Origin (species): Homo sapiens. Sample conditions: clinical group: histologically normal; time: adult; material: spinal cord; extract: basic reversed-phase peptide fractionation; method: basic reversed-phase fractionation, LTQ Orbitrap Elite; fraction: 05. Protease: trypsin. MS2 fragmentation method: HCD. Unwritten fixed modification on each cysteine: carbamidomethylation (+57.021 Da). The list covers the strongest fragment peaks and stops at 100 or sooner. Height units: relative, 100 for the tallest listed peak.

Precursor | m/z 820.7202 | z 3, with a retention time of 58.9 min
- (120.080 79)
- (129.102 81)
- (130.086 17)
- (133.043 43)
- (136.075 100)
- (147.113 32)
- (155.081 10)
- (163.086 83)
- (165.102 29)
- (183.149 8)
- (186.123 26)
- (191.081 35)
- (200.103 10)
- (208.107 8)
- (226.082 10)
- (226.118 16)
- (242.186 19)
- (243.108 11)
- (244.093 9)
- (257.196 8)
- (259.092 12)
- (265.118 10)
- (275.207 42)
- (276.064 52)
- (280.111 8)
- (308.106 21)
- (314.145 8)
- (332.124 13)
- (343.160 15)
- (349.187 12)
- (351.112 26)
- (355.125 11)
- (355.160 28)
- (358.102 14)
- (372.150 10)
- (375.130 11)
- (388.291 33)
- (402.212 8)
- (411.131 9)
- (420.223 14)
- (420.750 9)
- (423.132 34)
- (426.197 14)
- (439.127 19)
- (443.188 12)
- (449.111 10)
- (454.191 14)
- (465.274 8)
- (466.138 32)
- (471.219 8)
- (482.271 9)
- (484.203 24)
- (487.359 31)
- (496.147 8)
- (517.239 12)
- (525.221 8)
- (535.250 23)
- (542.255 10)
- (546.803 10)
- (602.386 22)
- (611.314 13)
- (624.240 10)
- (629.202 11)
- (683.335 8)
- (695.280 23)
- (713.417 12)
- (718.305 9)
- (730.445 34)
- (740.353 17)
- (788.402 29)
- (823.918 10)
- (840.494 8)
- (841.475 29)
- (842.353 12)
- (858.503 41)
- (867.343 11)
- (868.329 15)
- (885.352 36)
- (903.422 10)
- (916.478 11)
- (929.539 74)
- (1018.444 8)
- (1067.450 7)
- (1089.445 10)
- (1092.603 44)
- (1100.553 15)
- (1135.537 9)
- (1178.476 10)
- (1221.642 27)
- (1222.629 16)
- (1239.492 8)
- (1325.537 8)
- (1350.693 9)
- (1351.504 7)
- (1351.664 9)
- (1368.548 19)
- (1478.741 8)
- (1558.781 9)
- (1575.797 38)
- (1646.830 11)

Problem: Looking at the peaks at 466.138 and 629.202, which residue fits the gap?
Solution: The two peaks differ by 163.064; this matches tyrosine (Y), residue mass 163.063.

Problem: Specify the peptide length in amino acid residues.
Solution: A total of 21 residues.

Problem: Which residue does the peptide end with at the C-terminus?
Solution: It is lysine (K).

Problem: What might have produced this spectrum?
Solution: [Carbamyl]-FCDYGKAPGAEEYAQQDVLKK (0.99)

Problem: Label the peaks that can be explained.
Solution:
147.113 → y1
275.207 → y2
388.291 → y3
487.359 → y4
602.386 → y5
730.445 → y6
858.503 → y7
929.539 → y8
465.274 → y8 2+
1092.603 → y9
546.803 → y9 2+
1221.642 → y10
1350.693 → y11
1478.741 → y13
1575.797 → y14
788.402 → y14 2+
1646.830 → y15
823.918 → y15 2+
916.478 → y17 2+
1135.537 → y20 2+
191.081 → b1
351.112 → b2
466.138 → b3
629.202 → b4
885.352 → b7
1368.548 → b12
129.102 → y1-H2O
130.086 → y1-NH3
257.196 → y2-H2O
713.417 → y6-NH3
840.494 → y7-H2O
841.475 → y7-NH3
420.750 → y7-H2O 2+
1558.781 → y14-NH3
867.343 → b7-H2O
868.329 → b7-NH3
163.086 → a1
155.081 → internal PG
186.123 → internal GK
200.103 → internal AQ
226.118 → internal APG
242.186 → internal LK
244.093 → internal QD
259.092 → internal EE
276.064 → internal CD
343.160 → internal QDV
349.187 → internal YGK
355.160 → internal PGAE
372.150 → internal QQD
420.223 → internal YGKA
439.127 → internal CDY
443.188 → internal AQQD
471.219 → internal QQDV
484.203 → internal PGAEE
496.147 → internal CDYG
120.080 → imm F
133.043 → imm C(cam)
136.075 → imm Y

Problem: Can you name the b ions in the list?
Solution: b1, b2, b3, b4, b7 and b12.